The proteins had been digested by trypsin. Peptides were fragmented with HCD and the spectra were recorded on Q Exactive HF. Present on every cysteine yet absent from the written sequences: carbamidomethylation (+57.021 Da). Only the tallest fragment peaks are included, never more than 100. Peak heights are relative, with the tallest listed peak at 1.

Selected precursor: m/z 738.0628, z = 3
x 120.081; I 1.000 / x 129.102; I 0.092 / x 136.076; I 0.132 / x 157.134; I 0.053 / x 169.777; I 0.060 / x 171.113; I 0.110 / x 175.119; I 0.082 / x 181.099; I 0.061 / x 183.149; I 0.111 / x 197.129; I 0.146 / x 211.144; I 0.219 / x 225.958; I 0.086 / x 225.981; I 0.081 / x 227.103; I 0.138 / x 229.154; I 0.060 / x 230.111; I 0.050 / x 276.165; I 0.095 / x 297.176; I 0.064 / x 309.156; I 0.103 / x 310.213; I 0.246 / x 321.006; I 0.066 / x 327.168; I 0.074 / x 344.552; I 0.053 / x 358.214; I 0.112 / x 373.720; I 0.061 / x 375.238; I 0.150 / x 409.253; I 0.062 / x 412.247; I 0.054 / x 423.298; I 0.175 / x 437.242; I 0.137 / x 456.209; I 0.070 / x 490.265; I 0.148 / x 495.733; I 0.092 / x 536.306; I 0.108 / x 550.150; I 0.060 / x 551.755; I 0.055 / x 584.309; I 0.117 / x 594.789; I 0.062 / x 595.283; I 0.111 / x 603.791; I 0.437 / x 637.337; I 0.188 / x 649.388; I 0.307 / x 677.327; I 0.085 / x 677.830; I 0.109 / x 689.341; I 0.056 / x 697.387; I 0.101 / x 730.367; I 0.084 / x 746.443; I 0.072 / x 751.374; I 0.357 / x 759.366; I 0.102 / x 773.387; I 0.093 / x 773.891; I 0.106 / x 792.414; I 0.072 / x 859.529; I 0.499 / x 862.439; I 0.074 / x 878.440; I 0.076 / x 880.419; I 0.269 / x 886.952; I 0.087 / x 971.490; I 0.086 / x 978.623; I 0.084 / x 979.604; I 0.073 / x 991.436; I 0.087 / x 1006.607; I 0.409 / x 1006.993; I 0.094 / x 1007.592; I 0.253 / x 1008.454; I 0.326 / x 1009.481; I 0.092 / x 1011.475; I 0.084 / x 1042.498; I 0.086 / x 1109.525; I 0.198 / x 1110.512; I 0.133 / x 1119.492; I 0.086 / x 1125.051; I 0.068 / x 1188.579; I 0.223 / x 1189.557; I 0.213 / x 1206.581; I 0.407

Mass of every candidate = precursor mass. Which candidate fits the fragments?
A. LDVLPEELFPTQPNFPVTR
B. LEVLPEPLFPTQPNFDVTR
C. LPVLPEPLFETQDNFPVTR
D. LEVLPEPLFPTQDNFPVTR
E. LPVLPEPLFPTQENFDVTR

E (LPVLPEPLFPTQENFDVTR). The number of matched b and y ions is 3 for A, 6 for B, 13 for C, 3 for D and 18 for E.

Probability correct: 99%
Fragment ions: 120.081: immonium F, 175.119: y1, 183.149: a2, 197.129: int(PV), 211.144: b2, 227.103: int(PE), 276.165: y2, 309.156: int(PTQ-H2O), 310.213: b3, 327.168: int(PTQ), 358.214: y3-NH3, 375.238: y3, 423.298: b4, 437.242: int(LPEP), 456.209: int(PTQE), 490.265: y4, 495.733: y8-H2O²⁺, 536.306: int(PVLPE), 584.309: int(PEPLF), 594.789: y10-H2O²⁺, 595.283: y10-NH3²⁺, 603.791: y10²⁺, 637.337: y5, 649.388: b6, 677.327: y11²⁺, 677.830: y11²⁺ iso1, 746.443: b7, 751.374: y6, 773.387: y13-H2O²⁺, 773.891: y13-NH3²⁺, 859.529: b8, 880.419: y7, 991.436: y8-NH3, 1006.607: b9, 1109.525: y9, 1188.579: y10-H2O, 1189.557: y10-NH3, 1206.581: y10